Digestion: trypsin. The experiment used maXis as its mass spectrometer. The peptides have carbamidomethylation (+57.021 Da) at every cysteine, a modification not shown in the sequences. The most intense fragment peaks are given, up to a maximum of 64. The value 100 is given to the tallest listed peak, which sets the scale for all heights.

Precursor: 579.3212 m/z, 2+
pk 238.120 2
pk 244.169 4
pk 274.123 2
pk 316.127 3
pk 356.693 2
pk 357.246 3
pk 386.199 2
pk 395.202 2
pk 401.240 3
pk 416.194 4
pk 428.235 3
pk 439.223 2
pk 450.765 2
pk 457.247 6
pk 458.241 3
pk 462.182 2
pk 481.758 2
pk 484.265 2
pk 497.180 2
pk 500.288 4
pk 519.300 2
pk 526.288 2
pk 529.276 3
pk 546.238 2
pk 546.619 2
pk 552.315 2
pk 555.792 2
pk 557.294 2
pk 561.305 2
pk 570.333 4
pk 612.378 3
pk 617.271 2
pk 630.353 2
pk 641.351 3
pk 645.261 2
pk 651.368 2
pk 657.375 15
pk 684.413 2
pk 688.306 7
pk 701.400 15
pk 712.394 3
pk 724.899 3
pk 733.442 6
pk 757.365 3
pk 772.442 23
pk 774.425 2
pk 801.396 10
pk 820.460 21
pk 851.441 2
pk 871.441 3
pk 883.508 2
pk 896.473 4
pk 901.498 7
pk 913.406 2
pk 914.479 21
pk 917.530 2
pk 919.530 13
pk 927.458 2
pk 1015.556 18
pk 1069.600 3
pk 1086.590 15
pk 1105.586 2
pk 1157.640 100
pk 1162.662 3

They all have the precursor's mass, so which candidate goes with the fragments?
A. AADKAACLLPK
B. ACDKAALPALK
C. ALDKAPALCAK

A, namely AADKAACLLPK. Matches (b and y ions) = 13 for A, 3 for B and 1 for C.

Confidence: confident
Fragment assignments: 244.169 y2; 357.246 y3; 386.199 b4; 416.194 int AACL; 439.223 b5-H2O; 450.765 y8++; 457.247 b5; 458.241 int ACLL; 630.353 y5; 688.306 b7; 701.400 y6; 772.442 y7; 801.396 b8; 883.508 y8-NH3; 896.473 b9-H2O; 914.479 b9; 1015.556 y9; 1086.590 y10